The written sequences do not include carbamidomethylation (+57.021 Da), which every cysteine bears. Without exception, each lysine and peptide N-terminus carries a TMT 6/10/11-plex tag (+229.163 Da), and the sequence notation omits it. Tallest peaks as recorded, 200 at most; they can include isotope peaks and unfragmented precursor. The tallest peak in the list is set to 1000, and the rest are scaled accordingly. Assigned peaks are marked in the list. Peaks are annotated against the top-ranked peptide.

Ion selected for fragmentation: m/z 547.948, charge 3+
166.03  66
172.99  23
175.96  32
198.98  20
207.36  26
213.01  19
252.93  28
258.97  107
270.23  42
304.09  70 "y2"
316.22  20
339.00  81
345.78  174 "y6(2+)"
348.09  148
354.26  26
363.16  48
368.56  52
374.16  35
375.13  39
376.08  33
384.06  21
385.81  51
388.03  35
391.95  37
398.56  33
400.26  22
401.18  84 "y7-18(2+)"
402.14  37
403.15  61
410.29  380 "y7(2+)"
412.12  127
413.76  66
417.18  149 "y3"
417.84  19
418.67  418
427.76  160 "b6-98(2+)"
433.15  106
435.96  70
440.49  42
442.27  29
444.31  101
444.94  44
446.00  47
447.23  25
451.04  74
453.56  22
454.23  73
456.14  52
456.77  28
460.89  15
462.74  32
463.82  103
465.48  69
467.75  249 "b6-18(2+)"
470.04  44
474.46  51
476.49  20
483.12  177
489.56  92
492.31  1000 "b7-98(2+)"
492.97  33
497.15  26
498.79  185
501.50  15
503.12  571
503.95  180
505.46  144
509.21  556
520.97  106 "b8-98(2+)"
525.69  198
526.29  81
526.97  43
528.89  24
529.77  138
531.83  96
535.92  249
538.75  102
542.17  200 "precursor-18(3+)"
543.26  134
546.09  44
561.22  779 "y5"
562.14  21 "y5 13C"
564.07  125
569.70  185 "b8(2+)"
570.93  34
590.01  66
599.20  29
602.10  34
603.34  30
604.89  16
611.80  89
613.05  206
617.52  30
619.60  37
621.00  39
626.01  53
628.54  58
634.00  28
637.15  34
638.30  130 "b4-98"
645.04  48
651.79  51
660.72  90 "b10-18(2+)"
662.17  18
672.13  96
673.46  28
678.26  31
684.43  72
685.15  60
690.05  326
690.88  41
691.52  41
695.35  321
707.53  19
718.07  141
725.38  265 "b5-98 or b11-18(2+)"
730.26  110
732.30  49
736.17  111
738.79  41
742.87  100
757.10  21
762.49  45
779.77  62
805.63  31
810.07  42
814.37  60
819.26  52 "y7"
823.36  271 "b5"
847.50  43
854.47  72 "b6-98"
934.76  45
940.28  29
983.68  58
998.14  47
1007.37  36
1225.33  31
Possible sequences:
* ILS[Phospho]LSEEGSLER (confidence 85%)
* ILSLS[Phospho]EEGSLER (confidence 10%)
Too few site-determining ions to place the modification firmly.
Modifications: phosphorylation on S3
Calculated monoisotopic mass: 1640.8225 Da
Matched intensity: 33%
Backbone bonds with an ion: 6 of 11
Source protein: Rap guanine nucleotide exchange factor 2 (RAPGEF2, Q9Y4G8)
Protein positions: 1087-1098
Order not fixed by the main ion series: I1-S5, E11-R12

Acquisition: The sample analysed here came from Homo sapiens. Recorded for this sample: material: liver biopsy; clinical group: chronic hepatitis C virus infection; treatment: before and after direct-acting antiviral therapy mixed in TMT plex. Run on Orbitrap Fusion. Low-resolution MS/MS; allow 0.5 m/z on fragment masses.